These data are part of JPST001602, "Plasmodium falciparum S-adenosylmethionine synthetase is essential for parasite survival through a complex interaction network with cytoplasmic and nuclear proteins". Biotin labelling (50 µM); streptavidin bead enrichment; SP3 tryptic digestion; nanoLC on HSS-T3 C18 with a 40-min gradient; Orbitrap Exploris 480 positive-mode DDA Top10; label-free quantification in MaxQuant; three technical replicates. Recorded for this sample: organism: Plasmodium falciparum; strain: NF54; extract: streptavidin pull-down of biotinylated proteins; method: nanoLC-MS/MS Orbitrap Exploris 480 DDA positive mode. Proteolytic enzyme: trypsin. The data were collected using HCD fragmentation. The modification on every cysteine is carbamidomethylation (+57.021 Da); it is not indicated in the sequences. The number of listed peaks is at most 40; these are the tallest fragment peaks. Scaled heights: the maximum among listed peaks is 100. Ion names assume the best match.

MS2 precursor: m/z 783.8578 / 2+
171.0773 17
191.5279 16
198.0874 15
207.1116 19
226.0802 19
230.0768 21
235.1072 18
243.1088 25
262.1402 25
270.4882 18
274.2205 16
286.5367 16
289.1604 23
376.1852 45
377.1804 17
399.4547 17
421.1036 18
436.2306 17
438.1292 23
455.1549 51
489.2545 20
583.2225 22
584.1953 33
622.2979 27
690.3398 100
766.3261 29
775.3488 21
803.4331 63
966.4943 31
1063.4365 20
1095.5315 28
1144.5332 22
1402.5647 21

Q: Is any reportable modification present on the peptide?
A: The answer is no.

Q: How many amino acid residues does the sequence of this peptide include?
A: Residues: 13.

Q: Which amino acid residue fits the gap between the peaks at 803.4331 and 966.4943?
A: The distance between the peaks is 163.0612, which fits the residue mass of tyrosine (Y), 163.0633.

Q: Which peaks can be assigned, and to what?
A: 226.0802 -> b2-NH3 | 230.0768 -> internal ND | 243.1088 -> b2 | 262.1402 -> y2 | 376.1852 -> y3 | 455.1549 -> b4-NH3 | 584.1953 -> b5-NH3 | 690.3398 -> y6 | 775.3488 -> parent-NH3^2 | 803.4331 -> y7 | 966.4943 -> y8 | 1095.5315 -> y9 | 1402.5647 -> b12-H2O

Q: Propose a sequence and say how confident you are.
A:
1. QNNDEYISNINDK (99%)

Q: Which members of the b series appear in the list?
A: b2.

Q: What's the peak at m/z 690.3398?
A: What appears at m/z 690.3398 is y6, namely the last 6 residues (SNINDK), charge 1+.

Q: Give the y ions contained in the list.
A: y2, y3, y6, y7, y8 and y9.

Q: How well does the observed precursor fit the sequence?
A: The calculated m/z is 783.8552, so the error is +3.4 ppm.